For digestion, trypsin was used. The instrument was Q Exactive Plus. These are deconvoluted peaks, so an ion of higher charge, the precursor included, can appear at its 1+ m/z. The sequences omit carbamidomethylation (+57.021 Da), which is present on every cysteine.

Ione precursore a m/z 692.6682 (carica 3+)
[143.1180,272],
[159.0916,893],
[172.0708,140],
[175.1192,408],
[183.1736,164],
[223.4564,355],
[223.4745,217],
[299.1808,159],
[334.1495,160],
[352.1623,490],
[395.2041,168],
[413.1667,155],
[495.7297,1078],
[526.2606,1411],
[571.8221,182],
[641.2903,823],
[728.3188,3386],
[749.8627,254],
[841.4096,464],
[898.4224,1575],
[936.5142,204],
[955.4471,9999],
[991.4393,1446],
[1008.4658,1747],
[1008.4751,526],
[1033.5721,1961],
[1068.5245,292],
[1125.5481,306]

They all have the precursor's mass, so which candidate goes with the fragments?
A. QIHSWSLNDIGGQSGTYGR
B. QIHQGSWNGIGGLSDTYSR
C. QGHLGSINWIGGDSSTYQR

B, sequence QIHQGSWNGIGGLSDTYSR. Tally of matched b and y ions: 3 for A, 10 for B and 1 for C.

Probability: 99%
Matched peaks: {"159.0916": "imm W", "172.0708": "int NG", "175.1192": "y1", "495.7297": "b9-H2O++", "526.2606": "y4", "641.2903": "y5", "728.3188": "y6", "841.4096": "y7", "898.4224": "y8", "955.4471": "y9", "991.4393": "b9-NH3", "1008.4658": "b9", "1068.5245": "y10", "1125.5481": "y11"}